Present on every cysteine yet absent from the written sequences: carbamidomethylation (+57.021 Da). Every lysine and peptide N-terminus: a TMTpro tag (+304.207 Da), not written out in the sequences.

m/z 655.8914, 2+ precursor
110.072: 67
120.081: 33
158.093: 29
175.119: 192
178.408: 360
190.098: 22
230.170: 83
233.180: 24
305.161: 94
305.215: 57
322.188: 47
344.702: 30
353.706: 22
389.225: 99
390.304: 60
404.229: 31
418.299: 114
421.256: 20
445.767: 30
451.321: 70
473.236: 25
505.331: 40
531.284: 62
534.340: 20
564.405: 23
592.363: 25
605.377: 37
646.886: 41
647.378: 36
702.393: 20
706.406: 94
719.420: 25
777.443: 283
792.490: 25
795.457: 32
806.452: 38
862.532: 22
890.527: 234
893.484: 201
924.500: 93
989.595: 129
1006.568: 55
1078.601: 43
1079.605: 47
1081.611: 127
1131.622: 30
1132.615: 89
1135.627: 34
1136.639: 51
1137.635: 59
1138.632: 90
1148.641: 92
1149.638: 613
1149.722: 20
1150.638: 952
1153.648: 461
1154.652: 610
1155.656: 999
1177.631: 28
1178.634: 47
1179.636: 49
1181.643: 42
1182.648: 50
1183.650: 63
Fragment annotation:
ion	m/z
y1 +R	175.119
y2 +F	322.188
y3 +V	421.256
y4 +L	534.340
y5 +A	605.377
y6 +N	719.420
y7 +S	806.452
y8 +S	893.484
b1 +L	418.299
b2 +S	505.331
b3 +S	592.363
b4 +N	706.406
b5 +A	777.443
b6 +L	890.527
b7 +V	989.595
y1-NH3	158.093
y2-NH3	305.161
y3-NH3	404.229
y6-NH3	702.393
a1	390.304
a6	862.532
parent-H2O 2+	646.886
parent-NH3 2+	647.378
imm. F	120.081
cleaved tag	305.215
Assignment: LSSNALVFR
Match probability: 99%
Lower-ranked matches: -
Modified residues: only the fixed ones; Calculated mass: 1309.7679 Da; Precursor mass error: +0.3 ppm; Share of listed intensity explained: 25%; Cleavages seen: 8 of 8; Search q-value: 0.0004; Organism: Homo sapiens; Observed mass: 1309.768 Da

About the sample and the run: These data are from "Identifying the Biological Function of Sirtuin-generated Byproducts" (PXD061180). The specimen is from Homo sapiens. Experimental condition: strain: HCT116; material: cell lysate; extract: soluble fraction after 48-58 °C heat gradient; multiplexed treatments: water control, O-acetyl-ADP-ribose, ADP-ribose, nicotinamide, NAD, AMP (1 mM each). Digested with trypsin. Setup: Orbitrap Fusion Lumos, HCD.